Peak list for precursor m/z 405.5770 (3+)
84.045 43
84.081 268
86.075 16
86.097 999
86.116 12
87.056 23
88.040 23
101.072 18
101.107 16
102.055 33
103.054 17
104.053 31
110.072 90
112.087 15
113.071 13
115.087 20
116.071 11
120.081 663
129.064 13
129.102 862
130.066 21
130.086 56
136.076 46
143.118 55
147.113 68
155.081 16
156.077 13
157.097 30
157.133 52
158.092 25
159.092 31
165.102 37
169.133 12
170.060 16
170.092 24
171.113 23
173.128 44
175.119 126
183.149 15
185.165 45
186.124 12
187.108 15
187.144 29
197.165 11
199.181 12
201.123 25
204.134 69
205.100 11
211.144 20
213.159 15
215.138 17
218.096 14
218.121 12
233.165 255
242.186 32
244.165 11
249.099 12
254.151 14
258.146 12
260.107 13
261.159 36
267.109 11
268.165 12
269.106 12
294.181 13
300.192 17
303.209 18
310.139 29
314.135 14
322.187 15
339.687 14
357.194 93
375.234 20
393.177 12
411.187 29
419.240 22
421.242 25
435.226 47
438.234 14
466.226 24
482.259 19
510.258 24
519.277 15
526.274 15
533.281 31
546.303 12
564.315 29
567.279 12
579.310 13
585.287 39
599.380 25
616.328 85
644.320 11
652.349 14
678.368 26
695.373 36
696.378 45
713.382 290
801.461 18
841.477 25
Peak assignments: {"y1 +K": 147.113, "y2 +G": 204.134, "y5 +DTV": 519.277, "y6 +P": 616.328, "y7 +P": 713.382, "y7^2": 357.194, "y8 +K": 841.477, "y8^2": 421.242, "b2 +LF": 261.159, "y1-H2O": 129.102, "y1-NH3": 130.086, "y2-H2O": 186.124, "y2-NH3": 187.108, "y7-H2O": 695.373, "a2": 233.165, "int VG": 157.097, "int TV-CO": 173.128, "int TV": 201.123, "int IK": 242.186, "int TVG": 258.146, "int PPD": 310.139, "int PDT": 314.135, "int PPDT": 411.187, "int KPPD": 438.234, "int PPDTV": 510.258, "int PPDTVG": 567.279, "immonium K-NH3": 84.081, "immonium L/I": 86.097, "immonium D": 88.040, "immonium K": 101.107, "immonium F": 120.081}
Matches:
- LFIKPPDTVGK: 99%
Modifications: none
Theoretical neutral mass: 1213.7071 Da
Share of listed intensity explained: 72%
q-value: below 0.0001

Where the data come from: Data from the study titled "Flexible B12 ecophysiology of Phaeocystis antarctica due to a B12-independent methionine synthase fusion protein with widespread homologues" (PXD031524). Taxon: Phaeocystis antarctica. The study examines how the Antarctic haptophyte Phaeocystis antarctica responds to a matrix of iron and vitamin B12 conditions, testing whether it requires B12. Cultures were analysed by label-free shotgun proteomics with proteogenomics, which detected a B12-independent methionine synthase fusion protein (MetE-fusion). Digest: trypsin. The instrument was Q Exactive.